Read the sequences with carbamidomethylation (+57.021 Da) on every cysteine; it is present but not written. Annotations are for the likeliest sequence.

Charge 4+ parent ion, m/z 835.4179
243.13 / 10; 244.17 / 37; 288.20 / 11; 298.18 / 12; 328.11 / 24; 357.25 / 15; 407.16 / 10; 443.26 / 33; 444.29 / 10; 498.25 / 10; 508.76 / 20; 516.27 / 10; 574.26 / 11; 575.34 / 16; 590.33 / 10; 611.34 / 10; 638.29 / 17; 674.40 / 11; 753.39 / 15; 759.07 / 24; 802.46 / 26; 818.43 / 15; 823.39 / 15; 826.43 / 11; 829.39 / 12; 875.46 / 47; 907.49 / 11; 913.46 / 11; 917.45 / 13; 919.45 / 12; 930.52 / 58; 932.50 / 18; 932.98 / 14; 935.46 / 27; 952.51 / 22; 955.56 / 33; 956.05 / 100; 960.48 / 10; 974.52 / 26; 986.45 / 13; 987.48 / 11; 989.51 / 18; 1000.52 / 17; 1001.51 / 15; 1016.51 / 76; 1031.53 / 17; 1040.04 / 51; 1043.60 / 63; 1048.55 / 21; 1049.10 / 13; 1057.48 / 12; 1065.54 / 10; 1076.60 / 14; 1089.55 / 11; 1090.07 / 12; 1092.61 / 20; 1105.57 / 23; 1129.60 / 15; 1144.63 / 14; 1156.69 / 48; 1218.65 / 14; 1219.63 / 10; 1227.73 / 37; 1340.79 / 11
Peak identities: none
Matches: no reliable match

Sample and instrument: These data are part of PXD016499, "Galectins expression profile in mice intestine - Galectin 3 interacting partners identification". Species: Mus musculus. Recorded for this sample: strain: C57BL/6; material: jejunum enterocytes. Protease used: trypsin. The experiment used HCD for fragmentation.